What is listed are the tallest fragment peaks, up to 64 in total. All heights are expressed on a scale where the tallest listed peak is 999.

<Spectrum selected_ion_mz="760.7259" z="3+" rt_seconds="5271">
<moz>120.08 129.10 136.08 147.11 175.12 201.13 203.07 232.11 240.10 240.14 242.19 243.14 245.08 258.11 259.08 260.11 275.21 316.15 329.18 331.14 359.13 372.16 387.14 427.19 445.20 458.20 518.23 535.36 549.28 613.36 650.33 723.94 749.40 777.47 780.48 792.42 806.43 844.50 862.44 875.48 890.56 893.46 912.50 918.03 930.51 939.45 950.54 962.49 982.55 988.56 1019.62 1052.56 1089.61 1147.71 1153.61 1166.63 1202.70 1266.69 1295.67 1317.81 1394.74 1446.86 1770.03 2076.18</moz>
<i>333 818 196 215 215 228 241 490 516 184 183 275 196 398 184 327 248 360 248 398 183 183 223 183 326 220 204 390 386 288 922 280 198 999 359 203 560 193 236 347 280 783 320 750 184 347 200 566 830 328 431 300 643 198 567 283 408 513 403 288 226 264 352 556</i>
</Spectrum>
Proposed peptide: (+42.01)-ASGVTVDENVLTIFNEM(+15.99)KVR
Estimated probability: 90%
Other contenders: nothing close
Mods: acetylation on the N-terminus and oxidation on M17
Molecular formula: C98H162N26O34S
Calculated mass: 2279.1467 Da
Mass error: +4.0 ppm
Matched intensity: 24%
Measured neutral mass: 2279.156 Da
Residues whose order the peaks leave open: A1-G3, T5-V6, D7-V10, I13-F14, N15-V19
Annotated peaks:
* 120.08 = immonium F
* 175.12 = y1+
* 240.10 = b3-H2O+
* 258.11 = b3+
* 792.42 = y6+
* 862.44 = y14++
* 875.48 = y7-CH4SO+
* 962.49 = y16++
* 988.56 = y8-CH4SO+
* 1052.56 = y8+
* 1089.61 = y9-CH4SO+
* 1153.61 = y9+
* 1202.70 = y10-CH4SO+
* 1266.69 = y10+

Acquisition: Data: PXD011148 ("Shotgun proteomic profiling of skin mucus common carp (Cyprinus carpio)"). Derived from Cyprinus carpio. Enzyme used for proteolysis: trypsin. The instrument was TripleTOF 5600.